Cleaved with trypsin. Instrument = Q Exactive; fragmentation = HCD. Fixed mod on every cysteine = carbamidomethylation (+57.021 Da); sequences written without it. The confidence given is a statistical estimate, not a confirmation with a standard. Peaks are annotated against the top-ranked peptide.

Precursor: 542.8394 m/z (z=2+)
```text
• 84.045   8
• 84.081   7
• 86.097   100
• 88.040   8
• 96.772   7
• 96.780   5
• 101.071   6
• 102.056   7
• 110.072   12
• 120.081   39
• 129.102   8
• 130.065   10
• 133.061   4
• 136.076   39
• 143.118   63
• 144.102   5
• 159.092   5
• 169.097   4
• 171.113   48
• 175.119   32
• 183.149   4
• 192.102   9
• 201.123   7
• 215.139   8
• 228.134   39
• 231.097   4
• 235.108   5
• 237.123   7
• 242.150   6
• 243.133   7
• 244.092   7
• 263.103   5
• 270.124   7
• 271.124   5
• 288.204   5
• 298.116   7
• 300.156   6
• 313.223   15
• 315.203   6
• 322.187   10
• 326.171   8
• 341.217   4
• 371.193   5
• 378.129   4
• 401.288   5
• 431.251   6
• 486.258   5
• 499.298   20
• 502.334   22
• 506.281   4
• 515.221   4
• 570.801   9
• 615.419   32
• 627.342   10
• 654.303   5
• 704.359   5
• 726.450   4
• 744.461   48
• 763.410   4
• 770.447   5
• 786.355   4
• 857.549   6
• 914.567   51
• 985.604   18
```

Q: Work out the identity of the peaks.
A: 84.05 immonium E-H2O, 86.10 immonium L/I, 102.06 immonium E, 143.12 a2, 171.11 b2, 175.12 y1, 215.14 int IT, 228.13 b3, 242.15 int AGL, 243.13 int LE, 288.20 y2, 300.16 int GLE, 313.22 a4, 341.22 b4, 371.19 int AGLE, 401.29 y3, 502.33 y4, 615.42 y5, 726.45 y6-H2O, 744.46 y6, 857.55 y7, 914.57 y8, 985.60 y9

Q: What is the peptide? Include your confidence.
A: VAGLEITLIR (99%)

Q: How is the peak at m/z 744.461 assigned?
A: mz=744.461; ion=y6; description=the last 6 residues (EITLIR), charge 1+

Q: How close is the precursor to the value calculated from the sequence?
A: Referenced to the computed m/z of 542.8399, the error is -0.9 ppm.

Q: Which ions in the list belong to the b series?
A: b2, b3 and b4.